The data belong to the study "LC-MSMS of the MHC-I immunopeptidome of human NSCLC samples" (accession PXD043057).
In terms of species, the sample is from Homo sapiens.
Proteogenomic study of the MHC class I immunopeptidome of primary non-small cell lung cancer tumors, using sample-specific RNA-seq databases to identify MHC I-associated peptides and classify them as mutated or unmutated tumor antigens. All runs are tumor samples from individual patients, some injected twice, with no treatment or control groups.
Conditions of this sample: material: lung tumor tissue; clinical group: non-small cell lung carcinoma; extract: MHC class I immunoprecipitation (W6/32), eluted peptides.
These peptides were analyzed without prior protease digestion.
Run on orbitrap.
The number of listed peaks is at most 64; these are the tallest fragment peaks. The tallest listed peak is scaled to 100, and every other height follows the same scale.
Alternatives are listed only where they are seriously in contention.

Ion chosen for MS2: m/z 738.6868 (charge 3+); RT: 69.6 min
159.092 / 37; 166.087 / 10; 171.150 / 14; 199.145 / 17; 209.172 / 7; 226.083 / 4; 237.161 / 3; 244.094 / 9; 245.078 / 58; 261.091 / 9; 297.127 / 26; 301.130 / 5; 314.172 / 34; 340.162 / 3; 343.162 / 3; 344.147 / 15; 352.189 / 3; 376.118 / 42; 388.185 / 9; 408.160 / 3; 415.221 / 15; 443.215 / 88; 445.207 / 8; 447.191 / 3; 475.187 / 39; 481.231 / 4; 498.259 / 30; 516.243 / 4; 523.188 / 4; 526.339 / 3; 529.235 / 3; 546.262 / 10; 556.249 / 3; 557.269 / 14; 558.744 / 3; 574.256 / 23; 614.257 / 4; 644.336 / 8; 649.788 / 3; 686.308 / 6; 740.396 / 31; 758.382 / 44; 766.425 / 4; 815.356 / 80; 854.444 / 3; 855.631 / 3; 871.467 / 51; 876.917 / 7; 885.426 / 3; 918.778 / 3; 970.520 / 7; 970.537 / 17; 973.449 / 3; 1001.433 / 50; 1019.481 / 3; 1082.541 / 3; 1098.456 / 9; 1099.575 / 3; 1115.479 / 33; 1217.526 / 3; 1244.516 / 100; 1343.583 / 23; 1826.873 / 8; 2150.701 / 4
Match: IRGDDEEWNEVLNKAGPNAS
Confidence: confident, 99%
Competing matches: nothing close
Modifications: none
Monoisotopic mass: 2213.0349 Da
Protein: RNA cytidine acetyltransferase (NAT10, Q9H0A0)
Species: Homo sapiens
Residues the ladder does not order: I1-D5, P17-N18, A19-S20
Ion assignments: 388.185 (y_4); 445.207 (y_5); 516.243 (y_6); 644.336 (y_7); 758.382 (y_8); 871.467 (y_9); 970.537 (y_10); 1099.575 (y_11); 557.269 (b_5); 686.308 (b_6); 815.356 (b_7); 1001.433 (b_8); 1115.479 (b_9); 1244.516 (b_10); 1343.583 (b_11); 885.426 (b_15 2+); 1826.873 (b_16); 1019.481 (b_18 2+); 854.444 (y_9-NH3); 1082.541 (y_11-NH3); 1098.456 (b_9-NH3); 614.257 (b_10-NH3 2+); 876.917 (b_15-NH3 2+); 226.083 (int. NE-H2O); 244.094 (int. NE); 245.078 (int. DE); 301.130 (int. WN); 340.162 (int. AGPN); 343.162 (int. NEV); 159.092 (imm. W)